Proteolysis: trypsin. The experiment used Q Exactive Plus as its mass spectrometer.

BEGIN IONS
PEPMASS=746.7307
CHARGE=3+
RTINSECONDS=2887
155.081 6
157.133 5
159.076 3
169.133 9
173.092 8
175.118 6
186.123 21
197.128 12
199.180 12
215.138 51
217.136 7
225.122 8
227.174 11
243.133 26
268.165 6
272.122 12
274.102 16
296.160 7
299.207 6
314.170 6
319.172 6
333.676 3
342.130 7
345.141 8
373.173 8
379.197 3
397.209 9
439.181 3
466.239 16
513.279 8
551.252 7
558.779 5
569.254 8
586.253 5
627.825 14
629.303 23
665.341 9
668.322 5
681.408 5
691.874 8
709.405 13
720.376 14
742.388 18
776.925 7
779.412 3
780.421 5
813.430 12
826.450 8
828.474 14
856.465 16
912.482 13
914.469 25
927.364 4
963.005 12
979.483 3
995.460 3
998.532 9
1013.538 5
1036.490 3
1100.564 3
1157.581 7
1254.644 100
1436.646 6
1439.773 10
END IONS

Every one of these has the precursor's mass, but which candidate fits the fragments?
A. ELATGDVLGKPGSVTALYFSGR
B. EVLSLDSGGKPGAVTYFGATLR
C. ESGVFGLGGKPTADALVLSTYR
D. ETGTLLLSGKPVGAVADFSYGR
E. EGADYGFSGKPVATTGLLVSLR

ELATGDVLGKPGSVTALYFSGR, labeled A.

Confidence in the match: 99%
What each peak is:
y_1	175.118
y_3	319.172
y_4	466.239
y_5	629.303
y_6	742.388
y_7	813.430
y_8	914.469
y_9	1013.538
y_10	1100.564
y_11	1157.581
y_12	1254.644
y_12 2+	627.825
y_13 2+	691.874
y_14	1439.773
y_14 2+	720.376
y_15 2+	776.925
y_16 2+	826.450
y_18 2+	912.482
y_19 2+	963.005
y_20 2+	998.532
b_2	243.133
b_3	314.170
b_2-H2O	225.122
b_3-H2O	296.160
b_4-H2O	397.209
b_6-H2O	569.254
b_7-H2O	668.322
a_2	215.138
internal PG	155.081
internal TG	159.076
internal AT	173.092
internal GK	186.123
internal GDV	272.122
internal TGD	274.102
internal LGK	299.207
internal ATGD	345.141
internal TGDV	373.173